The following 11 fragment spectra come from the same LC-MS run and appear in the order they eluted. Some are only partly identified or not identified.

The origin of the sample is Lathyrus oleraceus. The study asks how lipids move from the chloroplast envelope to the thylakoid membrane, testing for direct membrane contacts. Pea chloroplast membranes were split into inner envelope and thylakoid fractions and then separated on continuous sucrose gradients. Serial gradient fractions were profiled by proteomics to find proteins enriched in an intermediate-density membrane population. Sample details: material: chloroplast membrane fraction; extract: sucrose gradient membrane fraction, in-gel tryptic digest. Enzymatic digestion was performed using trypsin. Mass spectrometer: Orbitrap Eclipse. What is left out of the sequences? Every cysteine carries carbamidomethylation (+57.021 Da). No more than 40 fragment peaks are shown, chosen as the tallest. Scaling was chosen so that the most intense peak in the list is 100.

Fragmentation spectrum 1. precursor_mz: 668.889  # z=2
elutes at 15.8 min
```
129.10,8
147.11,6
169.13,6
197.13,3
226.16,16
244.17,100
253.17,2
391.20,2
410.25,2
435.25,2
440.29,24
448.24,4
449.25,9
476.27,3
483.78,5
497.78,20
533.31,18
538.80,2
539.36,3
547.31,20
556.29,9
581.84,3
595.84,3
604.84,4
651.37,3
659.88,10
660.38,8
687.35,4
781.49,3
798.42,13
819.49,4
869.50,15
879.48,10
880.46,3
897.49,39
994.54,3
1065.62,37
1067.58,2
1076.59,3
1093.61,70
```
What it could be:
1) LRGNN[Deamidated]NKVPVPK, 0.85
2) LRGN[Deamidated]NNKVPVPK, 0.15
The fragments leave the site open.
Backbone bonds with an ion: 7 of 11
Annotation for the first candidate: y1-H2O at 129.10, y1 at 147.11, VP-CO internal at 169.13, VP internal at 197.13, y2-H2O at 226.16, y2 at 244.17, b2-NH3 at 253.17, b7-NH3 2+ at 391.20, y4 at 440.29, b8 2+ at 449.25, b9 2+ at 497.78, b10-NH3 2+ at 538.80, y5 at 539.36, b10 2+ at 547.31, b5 at 556.29, b11 2+ at 595.84, prec-H2O 2+ at 659.88, prec-NH3 2+ at 660.38, y7 at 781.49, b7 at 798.42, a8 at 869.50, b8-H2O at 879.48, b8-NH3 at 880.46, b8 at 897.49, b9 at 994.54, a10 at 1065.62, y10 at 1067.58, b10-NH3 at 1076.59, b10 at 1093.61

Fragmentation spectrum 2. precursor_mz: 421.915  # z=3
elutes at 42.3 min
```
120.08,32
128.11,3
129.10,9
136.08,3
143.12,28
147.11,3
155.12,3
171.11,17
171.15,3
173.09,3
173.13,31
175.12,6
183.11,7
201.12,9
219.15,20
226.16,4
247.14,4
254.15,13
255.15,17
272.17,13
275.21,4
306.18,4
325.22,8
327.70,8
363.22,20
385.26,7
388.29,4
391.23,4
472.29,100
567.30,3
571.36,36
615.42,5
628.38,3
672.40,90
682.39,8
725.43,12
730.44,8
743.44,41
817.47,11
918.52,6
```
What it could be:
1) FVVTSN[Deamidated]GAVLKK, 0.98
Backbone bonds with an ion: 8 of 11
Annotation: F immonium at 120.08, y1-H2O at 129.10, y1 at 147.11, a2 at 219.15, b2 at 247.14, y2 at 275.21, y3 at 388.29, y6 at 615.42, y7 at 730.44, y8 at 817.47, y9 at 918.52

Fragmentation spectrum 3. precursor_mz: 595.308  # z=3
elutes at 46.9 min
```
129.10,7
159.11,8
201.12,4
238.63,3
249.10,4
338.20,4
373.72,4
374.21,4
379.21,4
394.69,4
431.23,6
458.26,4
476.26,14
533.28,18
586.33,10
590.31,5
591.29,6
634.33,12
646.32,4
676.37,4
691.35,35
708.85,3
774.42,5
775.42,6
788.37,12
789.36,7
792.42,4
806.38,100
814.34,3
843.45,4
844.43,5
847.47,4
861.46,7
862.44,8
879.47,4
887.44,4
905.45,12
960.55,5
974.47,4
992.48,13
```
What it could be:
1) QHKVDIASVN[Deamidated]GTGPFGR, 0.99
Backbone bonds with an ion: 9 of 16
Annotation: y4 2+ at 238.63, b2-NH3 at 249.10, y3 at 379.21, y8-H2O 2+ at 394.69, b8-H2O 2+ at 431.23, y4 at 476.26, y5 at 533.28, b5-H2O at 590.31, b5-NH3 at 591.29, y6 at 634.33, y13 2+ at 646.32, y7 at 691.35, b7-H2O at 774.42, y8-H2O at 788.37, y8-NH3 at 789.36, y8 at 806.38, b8-H2O at 861.46, b8-NH3 at 862.44, b8 at 879.47, y9-H2O at 887.44, y9 at 905.45, y10-H2O at 974.47, y10 at 992.48

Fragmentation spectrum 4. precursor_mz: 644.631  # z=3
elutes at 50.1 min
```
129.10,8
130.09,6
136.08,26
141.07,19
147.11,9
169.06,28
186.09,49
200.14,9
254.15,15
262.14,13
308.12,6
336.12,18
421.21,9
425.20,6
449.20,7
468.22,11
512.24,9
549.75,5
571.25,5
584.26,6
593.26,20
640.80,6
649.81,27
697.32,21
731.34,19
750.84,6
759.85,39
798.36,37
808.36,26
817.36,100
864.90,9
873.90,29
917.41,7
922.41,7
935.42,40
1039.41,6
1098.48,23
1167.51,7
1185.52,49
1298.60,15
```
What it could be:
1) ANLN[Deamidated]GYLSYHTGQSYDK, 0.99
Backbone bonds with an ion: 14 of 16
Annotation: y1-H2O at 129.10, y1-NH3 at 130.09, Y immonium at 136.08, y1 at 147.11, b2-NH3 at 169.06, b2 at 186.09, y2 at 262.14, N[Deamidated]GY internal at 336.12, GYLS internal at 421.21, y3 at 425.20, LN[Deamidated]GY internal at 449.20, y8 2+ at 468.22, y4 at 512.24, y9 2+ at 549.75, y10-H2O 2+ at 584.26, y10 2+ at 593.26, y11-H2O 2+ at 640.80, y11 2+ at 649.81, y6 at 697.32, y12 2+ at 731.34, y13-H2O 2+ at 750.84, y13 2+ at 759.85, y7 at 798.36, y14-H2O 2+ at 808.36, y14 2+ at 817.36, y15-H2O 2+ at 864.90, y15 2+ at 873.90, y8-H2O at 917.41, y16-NH3 2+ at 922.41, y8 at 935.42, y9 at 1098.48, y10-H2O at 1167.51, y10 at 1185.52, y11 at 1298.60

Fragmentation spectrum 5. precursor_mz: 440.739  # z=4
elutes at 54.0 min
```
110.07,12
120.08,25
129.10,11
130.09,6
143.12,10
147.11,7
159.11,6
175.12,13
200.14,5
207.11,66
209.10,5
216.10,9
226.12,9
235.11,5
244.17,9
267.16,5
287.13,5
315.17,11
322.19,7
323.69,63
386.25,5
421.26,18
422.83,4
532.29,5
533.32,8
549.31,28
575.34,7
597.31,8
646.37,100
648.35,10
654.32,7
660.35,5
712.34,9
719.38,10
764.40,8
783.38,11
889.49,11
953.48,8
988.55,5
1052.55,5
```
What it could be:
1) VSQALHAVGLADYMKR selected as M+1, 0.90
Backbone bonds with an ion: 6 of 15
Annotation: H immonium at 110.07, a2 at 159.11, y1 at 175.12, y4 at 597.31, y5 at 712.34, y6 at 783.38, y8 at 953.48, y9 at 1052.55

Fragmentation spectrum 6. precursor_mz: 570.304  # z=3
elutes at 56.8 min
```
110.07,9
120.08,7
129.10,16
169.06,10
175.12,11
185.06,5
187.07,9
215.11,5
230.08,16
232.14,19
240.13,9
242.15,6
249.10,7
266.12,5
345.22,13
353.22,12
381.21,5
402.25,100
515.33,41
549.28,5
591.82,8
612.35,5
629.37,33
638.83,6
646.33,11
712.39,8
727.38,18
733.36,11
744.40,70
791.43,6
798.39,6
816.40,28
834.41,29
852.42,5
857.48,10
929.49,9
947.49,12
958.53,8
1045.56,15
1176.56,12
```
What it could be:
1) EGVIQHSTIN[Deamidated]NLGIGR, 0.98
Backbone bonds with an ion: 13 of 15
Annotation: H immonium at 110.07, b2-H2O at 169.06, y1 at 175.12, b2 at 187.07, y2-NH3 at 215.11, N[Deamidated]N internal at 230.08, y2 at 232.14, IQ internal at 242.15, QH internal at 266.12, y3 at 345.22, b4-H2O at 381.21, y4 at 402.25, y5 at 515.33, y11 2+ at 591.82, y6-NH3 at 612.35, y6 at 629.37, b6-H2O at 646.33, y13 2+ at 712.39, y7-NH3 at 727.38, b7-H2O at 733.36, y7 at 744.40, b8-H2O at 834.41, b8 at 852.42, y8 at 857.48, b9-H2O at 947.49, y9 at 958.53, y10 at 1045.56, b11-H2O at 1176.56

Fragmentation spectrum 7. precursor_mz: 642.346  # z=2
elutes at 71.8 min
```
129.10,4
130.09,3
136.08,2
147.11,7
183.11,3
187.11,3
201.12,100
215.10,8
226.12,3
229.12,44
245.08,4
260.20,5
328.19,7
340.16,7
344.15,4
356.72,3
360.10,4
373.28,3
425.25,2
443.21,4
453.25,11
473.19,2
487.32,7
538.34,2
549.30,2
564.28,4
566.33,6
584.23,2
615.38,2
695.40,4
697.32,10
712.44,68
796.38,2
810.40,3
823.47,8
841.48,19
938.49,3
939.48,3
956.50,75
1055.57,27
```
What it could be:
1) VEVQ[Deamidated]KPQETPK, 0.25
2) VEVQKPQ[Deamidated]ETPK, 0.15
The fragments leave the site open.
Annotation for the first candidate: y1-H2O at 129.10, y1-NH3 at 130.09, y1 at 147.11, a2 at 201.12, PQ internal at 226.12, b2 at 229.12, b3 at 328.19, y8-H2O at 938.49, b8 at 939.48, y8 at 956.50, y9 at 1055.57

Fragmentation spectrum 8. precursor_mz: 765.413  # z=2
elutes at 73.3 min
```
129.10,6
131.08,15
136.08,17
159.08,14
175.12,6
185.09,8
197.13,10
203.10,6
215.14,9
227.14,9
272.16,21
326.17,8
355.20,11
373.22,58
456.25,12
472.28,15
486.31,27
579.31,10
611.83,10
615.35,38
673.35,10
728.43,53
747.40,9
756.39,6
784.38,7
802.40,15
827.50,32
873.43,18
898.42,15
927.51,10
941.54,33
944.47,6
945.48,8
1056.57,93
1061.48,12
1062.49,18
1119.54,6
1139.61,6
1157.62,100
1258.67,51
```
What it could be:
1) SALTTN[Deamidated]NVIELPTR, 0.99
Backbone bonds with an ion: 11 of 13
Annotation: a2 at 131.08, b2 at 159.08, y1 at 175.12, TT-H2O internal at 185.09, LT-H2O internal at 197.13, TT internal at 203.10, LT internal at 215.14, b3 at 272.16, b4-H2O at 355.20, y3 at 373.22, b5-H2O at 456.25, y4 at 486.31, y10 2+ at 579.31, y5 at 615.35, y6 at 728.43, b8-H2O at 784.38, b8 at 802.40, y7 at 827.50, y8 at 941.54, y9 at 1056.57, b11-H2O at 1139.61, b11 at 1157.62, y11 at 1258.67

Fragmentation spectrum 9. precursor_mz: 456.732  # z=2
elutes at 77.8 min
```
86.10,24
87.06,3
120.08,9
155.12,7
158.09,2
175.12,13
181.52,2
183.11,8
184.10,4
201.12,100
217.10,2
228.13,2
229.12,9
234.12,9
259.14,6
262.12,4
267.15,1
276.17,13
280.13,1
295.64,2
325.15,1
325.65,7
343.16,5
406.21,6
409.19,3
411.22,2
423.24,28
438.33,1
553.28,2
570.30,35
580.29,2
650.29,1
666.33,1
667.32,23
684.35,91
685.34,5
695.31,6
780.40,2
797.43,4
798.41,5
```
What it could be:
1) N[Deamidated]LNFFTR, 0.98
Backbone bonds with an ion: 6 of 6
Annotation: L/I immonium at 86.10, N immonium at 87.06, F immonium at 120.08, y1-NH3 at 158.09, y1 at 175.12, a2 at 201.12, LN internal at 228.13, b2 at 229.12, NF-CO internal at 234.12, y2-NH3 at 259.14, NF internal at 262.12, y2 at 276.17, b3-H2O at 325.15, b3 at 343.16, y3-NH3 at 406.21, NFF internal at 409.19, y3 at 423.24, y4-NH3 at 553.28, y4 at 570.30, y5-H2O at 666.33, y5-NH3 at 667.32, y5 at 684.35, y6-NH3 at 780.40, y6 at 797.43

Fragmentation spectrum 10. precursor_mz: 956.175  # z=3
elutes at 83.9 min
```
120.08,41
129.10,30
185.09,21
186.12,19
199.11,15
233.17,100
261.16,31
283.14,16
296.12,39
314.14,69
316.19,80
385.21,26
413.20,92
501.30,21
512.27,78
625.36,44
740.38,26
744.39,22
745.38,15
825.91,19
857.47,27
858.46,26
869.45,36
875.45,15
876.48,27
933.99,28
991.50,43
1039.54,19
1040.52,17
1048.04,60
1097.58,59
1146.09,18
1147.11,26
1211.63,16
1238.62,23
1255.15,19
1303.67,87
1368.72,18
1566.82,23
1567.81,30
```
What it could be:
1) IFPSEVVIDN[Deamidated]GKPTPSEVVIENGKPTV, 0.95
Backbone bonds with an ion: 15 of 26
Annotation: F immonium at 120.08, PS internal at 185.09, GK internal at 186.12, PT internal at 199.11, a2 at 233.17, b2 at 261.16, PSE-H2O internal at 296.12, PSE internal at 314.14, y3 at 316.19, PSEV internal at 413.20, y5 at 501.30, PSEVV internal at 512.27, PSEVVI internal at 625.36, y7 at 744.39, y8 at 857.47, y25 3+ at 869.45, y17 2+ at 876.48, y18 2+ at 933.99, y19 2+ at 991.50, y20-NH3 2+ at 1039.54, y20 2+ at 1048.04, y21 2+ at 1097.58, y22 2+ at 1147.11, y23 2+ at 1211.63, y24 2+ at 1255.15, y25 2+ at 1303.67, y13 at 1368.72, y15 at 1566.82, y15 13C at 1567.81

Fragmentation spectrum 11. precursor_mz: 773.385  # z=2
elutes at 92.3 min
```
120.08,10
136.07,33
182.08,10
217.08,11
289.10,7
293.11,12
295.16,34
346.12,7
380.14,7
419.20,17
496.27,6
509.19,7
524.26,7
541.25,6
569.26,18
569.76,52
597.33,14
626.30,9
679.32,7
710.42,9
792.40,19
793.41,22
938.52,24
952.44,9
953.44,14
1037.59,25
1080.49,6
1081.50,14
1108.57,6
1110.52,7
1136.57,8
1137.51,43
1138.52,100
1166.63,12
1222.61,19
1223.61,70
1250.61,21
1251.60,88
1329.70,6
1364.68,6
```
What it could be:
1) TDYEVDLITTFTK, 0.80
2) TDYEVDILTTFTK, 0.15
Mass alone cannot separate the I and L versions.
Annotation for the first candidate: F immonium at 120.08, Y immonium at 136.07, b2 at 217.08, b3 at 380.14, y4 at 496.27, b4 at 509.19, y5 at 597.33, y6 at 710.42, y8 at 938.52, y9 at 1037.59, y10 at 1166.63, y11 at 1329.70